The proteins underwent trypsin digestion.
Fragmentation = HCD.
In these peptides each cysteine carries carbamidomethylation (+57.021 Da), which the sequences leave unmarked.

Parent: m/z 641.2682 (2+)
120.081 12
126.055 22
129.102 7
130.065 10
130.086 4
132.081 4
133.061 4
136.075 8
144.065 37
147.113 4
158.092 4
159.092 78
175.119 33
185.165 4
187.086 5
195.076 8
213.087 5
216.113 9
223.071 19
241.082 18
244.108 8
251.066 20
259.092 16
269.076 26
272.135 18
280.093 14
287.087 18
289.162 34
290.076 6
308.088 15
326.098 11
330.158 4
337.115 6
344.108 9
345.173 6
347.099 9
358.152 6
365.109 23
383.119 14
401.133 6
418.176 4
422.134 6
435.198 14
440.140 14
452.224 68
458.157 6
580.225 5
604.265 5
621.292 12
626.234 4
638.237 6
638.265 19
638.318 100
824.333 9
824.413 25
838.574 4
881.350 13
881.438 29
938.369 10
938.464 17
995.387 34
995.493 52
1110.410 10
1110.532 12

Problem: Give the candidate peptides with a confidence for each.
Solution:
1) (ac)-EDGGGWWYNR (0.99)

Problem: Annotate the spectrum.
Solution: imm(W) (159.092), y3 (452.224), a1 (144.065), y2 (289.162), y1 (175.119), b2-H2O (269.076), b2 (287.087), y2-NH3 (272.135), a2 (259.092), y3-NH3 (435.198), b4-H2O (383.119), b5-H2O (440.140), b3-H2O (326.098), b3 (344.108), imm(Y) (136.075), b4 (401.133), internal-GGGW (358.152), y1-NH3 (158.092)

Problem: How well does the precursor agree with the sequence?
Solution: By calculation the m/z is 641.2678, which means an error of +0.6 ppm.